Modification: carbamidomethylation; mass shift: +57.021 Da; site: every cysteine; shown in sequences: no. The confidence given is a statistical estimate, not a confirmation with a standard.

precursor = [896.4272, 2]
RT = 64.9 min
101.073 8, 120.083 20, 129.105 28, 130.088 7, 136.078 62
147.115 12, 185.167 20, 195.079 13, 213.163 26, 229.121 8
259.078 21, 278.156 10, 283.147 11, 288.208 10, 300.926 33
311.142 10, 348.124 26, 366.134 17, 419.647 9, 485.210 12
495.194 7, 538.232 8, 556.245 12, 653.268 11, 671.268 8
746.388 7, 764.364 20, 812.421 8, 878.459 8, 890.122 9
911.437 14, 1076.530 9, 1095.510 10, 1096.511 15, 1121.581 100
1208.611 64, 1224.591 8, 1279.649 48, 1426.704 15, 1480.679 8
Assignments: [(1121.581, "y9"), (1208.611, "y10"), (136.078, "imm(Y)"), (1279.649, "y11"), (348.124, "b3-18"), (764.364, "y6"), (120.083, "imm(F)"), (366.134, "b3"), (1426.704, "y12"), (911.437, "y7"), (283.147, "int. YF-28"), (653.268, "b6-18"), (311.142, "int. YF"), (288.208, "y2"), (671.268, "b6"), (495.194, "b4-18")]
Proposed sequence: N[Deamidated]SYFASPLFSEMELR [0.95]
Error: +11.9 ppm
Bonds covered: 7 of 14
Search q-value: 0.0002
Protein's organism: Carnobacterium maltaromaticum
Residues the ladder does not order: N1-Y3, P7-L8, S10-E13, L14-R15

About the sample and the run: Recorded for this sample: material: bacterial cells; medium: meat simulation medium; time: exponential growth phase. Cleaved with trypsin. Instrument: Q Exactive HF-X, HCD.